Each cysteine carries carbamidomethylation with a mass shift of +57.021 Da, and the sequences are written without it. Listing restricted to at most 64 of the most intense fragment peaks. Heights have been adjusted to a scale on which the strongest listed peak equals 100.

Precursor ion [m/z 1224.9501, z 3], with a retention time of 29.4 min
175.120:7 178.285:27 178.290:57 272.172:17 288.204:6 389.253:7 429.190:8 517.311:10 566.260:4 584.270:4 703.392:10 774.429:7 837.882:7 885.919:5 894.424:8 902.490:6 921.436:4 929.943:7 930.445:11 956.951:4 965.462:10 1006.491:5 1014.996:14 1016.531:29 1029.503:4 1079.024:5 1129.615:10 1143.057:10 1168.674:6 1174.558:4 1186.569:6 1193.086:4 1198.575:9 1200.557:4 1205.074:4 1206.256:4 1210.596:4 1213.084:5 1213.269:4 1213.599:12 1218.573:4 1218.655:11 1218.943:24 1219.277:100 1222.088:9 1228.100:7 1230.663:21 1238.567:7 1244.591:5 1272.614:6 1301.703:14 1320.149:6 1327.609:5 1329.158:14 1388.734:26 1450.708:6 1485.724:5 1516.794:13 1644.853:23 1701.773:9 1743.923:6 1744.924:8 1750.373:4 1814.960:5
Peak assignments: 175.120 (y_1) | 288.204 (y_2) | 389.253 (y_3) | 429.190 (b_3) | 517.311 (y_4) | 703.392 (y_5) | 774.429 (y_6) | 837.882 (b_15++) | 885.919 (b_16-NH3++) | 894.424 (b_16++) | 902.490 (y_7) | 921.436 (b_17-NH3++) | 929.943 (b_17++) | 930.445 (b_17++ isotope) | 956.951 (b_18-NH3++) | 965.462 (b_18++) | 1006.491 (b_19-NH3++) | 1014.996 (b_19++) | 1016.531 (y_8) | 1079.024 (b_20++) | 1129.615 (y_9) | 1143.057 (b_21++) | 1186.569 (b_22++) | 1200.557 (b_11-H2O) | 1213.084 (b_23-H2O++) | 1218.943 (precursor-H2O+++) | 1219.277 (precursor-NH3+++) | 1222.088 (b_23++) | 1230.663 (y_10) | 1272.614 (b_24++) | 1301.703 (y_11) | 1320.149 (b_25-H2O++) | 1329.158 (b_25++) | 1388.734 (y_12) | 1485.724 (b_28++) | 1516.794 (y_13) | 1644.853 (y_14) | 1743.923 (y_15) | 1744.924 (y_15 isotope) | 1814.960 (y_16)
Potential peptides:
  QYHPDKFASGSQAEQLAAVQQSATINQAWQTLR (prob. 95%)
PTMs: none; Monoisotopic mass: 3671.8081 Da; Precursor mass error: +5.6 ppm; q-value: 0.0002; From protein: Co-chaperone protein HscB (hscB, P0A6M1); Protein positions: 30-62; Species: Escherichia coli; Precursor neutral mass: 3671.828 Da

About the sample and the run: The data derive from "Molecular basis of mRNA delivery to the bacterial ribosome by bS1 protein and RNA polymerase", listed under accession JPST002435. Species sampled: Escherichia coli. Sample details: fraction: peptide SEC fraction 6. The digesting enzyme was trypsin. Fragmentation by HCD; spectra measured on Orbitrap Fusion Lumos.